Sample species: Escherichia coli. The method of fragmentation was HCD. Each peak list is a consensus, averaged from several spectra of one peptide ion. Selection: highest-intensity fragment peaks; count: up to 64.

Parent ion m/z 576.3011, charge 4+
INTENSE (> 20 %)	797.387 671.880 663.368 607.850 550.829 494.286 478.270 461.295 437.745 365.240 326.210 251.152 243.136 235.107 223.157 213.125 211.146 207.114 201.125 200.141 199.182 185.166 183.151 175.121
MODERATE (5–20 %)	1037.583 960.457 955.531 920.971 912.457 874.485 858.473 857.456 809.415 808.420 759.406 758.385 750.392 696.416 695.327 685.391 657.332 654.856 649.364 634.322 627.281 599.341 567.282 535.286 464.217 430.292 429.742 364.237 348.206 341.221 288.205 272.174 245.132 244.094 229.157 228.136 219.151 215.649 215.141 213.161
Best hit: SFVKGDYYQNLIVETDRVR - secure, 99%
Modifications: none
Monoisotopic mass: 2301.1753 Da
Residues the ladder does not order: S1-F2, V3-K4, G5-D6, V13-D16, R17-V18
Assigned peaks: 175.12: y1, 430.29: y3, 215.65: y3++, 874.49: y7, 437.75: y7++, 494.29: y8++, 550.83: y9++, 607.85: y10++, 671.88: y11++, 920.97: y15++, 235.11: b2, 634.32: b6, 797.39: b7, 960.46: b8, 758.39: y6-NH3, 857.46: y7-NH3, 599.34: y10-NH3++, 663.37: y11-NH3++, 912.46: y15-NH3++, 207.11: a2, 185.17: IV-CO internal, 200.14: NL-CO internal, 213.16: IV internal, 228.14: NL internal, 341.22: NLI internal, 464.22: KGDY internal, 858.47: y7-NH3 iso1